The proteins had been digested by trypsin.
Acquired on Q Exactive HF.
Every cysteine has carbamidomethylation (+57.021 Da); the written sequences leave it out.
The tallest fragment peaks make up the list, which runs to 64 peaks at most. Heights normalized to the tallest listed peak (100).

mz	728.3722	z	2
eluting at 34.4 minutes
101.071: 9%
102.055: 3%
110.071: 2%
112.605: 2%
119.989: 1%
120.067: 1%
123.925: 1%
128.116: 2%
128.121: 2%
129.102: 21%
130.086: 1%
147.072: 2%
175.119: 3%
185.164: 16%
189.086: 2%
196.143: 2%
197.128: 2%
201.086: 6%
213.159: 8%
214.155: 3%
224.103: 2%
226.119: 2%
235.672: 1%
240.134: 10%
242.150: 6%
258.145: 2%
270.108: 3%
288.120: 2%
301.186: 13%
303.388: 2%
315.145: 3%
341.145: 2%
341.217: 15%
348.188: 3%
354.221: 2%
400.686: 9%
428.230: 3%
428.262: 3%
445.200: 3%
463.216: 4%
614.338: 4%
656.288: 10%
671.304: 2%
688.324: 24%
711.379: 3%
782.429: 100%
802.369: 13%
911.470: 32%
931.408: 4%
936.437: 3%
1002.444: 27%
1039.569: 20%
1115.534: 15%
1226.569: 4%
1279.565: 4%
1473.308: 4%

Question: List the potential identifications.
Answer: VIQIAENPQDSNK
How sure: firm
Other contenders: nothing close

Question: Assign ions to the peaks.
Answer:
y9 1002.444
y6 688.324
y1-H2O 129.102
a2 185.164
y10 1115.534
b3 341.217
y7 802.369
imm. Q 101.071
b2 213.159
y8 931.408
y4 463.216
y11-NH3 1226.569
y3 348.188
imm. E 102.055
y4-H2O 445.200
y6-NH3 671.304
internal ENP 341.145
y1-NH3 130.086